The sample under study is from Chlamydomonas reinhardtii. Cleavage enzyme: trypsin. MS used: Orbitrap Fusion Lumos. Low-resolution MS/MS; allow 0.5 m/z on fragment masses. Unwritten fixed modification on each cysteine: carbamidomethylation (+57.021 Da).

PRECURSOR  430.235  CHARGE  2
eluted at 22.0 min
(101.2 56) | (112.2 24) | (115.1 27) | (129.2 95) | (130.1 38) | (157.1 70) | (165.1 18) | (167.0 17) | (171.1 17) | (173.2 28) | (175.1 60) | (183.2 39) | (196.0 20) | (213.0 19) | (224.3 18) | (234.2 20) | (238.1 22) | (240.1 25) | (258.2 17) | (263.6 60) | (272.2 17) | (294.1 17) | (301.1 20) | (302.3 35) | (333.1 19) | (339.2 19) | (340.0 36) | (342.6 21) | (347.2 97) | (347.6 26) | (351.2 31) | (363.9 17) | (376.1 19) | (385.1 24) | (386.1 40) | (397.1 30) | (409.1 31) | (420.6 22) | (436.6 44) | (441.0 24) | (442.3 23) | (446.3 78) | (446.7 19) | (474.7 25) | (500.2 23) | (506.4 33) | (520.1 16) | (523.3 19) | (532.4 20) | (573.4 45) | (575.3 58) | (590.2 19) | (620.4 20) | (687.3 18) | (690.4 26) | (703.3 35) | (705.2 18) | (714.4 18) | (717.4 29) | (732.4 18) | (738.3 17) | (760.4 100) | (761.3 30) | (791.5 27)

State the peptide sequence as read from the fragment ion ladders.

The uncharged mass of the precursor at m/z 430.235 (2+) is 858.455 Da.

Beginning at water plus a proton (19.018), read the y ions from the C-terminus:
y1 175.1: +156.1 = R
y3 347.2: +172.1 = a gap consistent with A + T, or D + G
y4 446.3: +99.1 = V
y5 575.3: +129.0 = E
y6 703.3: +128.0 = K/Q
y7 760.4: +57.1 = G
MH+ minus the last y ion: 99.1 = V

Together the steps give VG(K/Q)EV[172.1]R, with each open stretch written as its mass.

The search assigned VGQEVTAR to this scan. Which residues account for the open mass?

172.1 = TA (calculated 172.085)
The peptide's calculated mass is 858.456 Da.

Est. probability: 99%
Ions assigned:
- y7, 760.4
- y3, 347.2
- a2, 129.2
- y4, 446.3
- b2, 157.1
- y1, 175.1
- y5, 575.3
- y6, 703.3
- y7+i, 761.3